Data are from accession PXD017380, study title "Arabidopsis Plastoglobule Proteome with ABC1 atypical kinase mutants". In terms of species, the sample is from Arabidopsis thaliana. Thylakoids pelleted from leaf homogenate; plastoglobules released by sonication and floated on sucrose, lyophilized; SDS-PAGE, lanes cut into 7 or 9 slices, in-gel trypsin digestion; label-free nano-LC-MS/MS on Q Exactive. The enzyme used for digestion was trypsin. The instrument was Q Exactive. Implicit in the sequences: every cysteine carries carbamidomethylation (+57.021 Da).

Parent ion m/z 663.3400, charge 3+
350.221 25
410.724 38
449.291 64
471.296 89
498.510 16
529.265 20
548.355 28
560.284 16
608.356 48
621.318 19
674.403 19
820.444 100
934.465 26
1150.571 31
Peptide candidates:
1. HIVVVGSM(ox)GGTNPDHPLNK | 0.90
Formula: C85H138N26O27S
Share of listed intensity explained: 90%
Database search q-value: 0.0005
Neutral mass: 1986.998 Da
Explained peaks:
y4 471.30
y5 608.36
y7 820.44
y7^2+ 410.72
y8 934.47
b3 350.22
b4 449.29
b5 548.36
b7-H2O 674.40
b12-H2O 1150.57
internal-PDHPL 560.28